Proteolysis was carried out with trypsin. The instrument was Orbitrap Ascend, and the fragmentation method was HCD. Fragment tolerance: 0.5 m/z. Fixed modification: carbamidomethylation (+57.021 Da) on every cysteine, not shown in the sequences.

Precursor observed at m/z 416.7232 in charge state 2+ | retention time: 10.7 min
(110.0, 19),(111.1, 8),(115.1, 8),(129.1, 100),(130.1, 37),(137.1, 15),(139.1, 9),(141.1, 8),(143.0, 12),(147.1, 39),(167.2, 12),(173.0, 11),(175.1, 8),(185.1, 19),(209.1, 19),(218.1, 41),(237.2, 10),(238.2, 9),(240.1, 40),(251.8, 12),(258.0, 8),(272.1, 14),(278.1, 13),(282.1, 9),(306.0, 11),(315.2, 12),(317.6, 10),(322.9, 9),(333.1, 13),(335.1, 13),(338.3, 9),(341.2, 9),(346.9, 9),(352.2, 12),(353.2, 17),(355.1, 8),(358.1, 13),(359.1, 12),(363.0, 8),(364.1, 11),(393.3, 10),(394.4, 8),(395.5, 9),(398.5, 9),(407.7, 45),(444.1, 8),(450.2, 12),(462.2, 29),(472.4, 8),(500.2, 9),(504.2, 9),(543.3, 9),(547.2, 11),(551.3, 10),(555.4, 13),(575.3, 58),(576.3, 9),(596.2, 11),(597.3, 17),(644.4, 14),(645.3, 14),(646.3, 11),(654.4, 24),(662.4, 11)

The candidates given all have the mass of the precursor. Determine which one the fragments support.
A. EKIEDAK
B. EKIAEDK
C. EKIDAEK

A, which is EKIEDAK. Looking at matched b and y ions, we get 8 for A, 5 for B and 6 for C.

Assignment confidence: near certain, 98%
Explained peaks:
y1: 147.1
y2: 218.1
y4: 462.2
y5: 575.3
b4: 500.2
y1-H2O: 129.1
b2-H2O: 240.1
b3-H2O: 353.2
b5-H2O: 597.3
a4: 472.4
precursor-H2O²⁺: 407.7
y5 13C: 576.3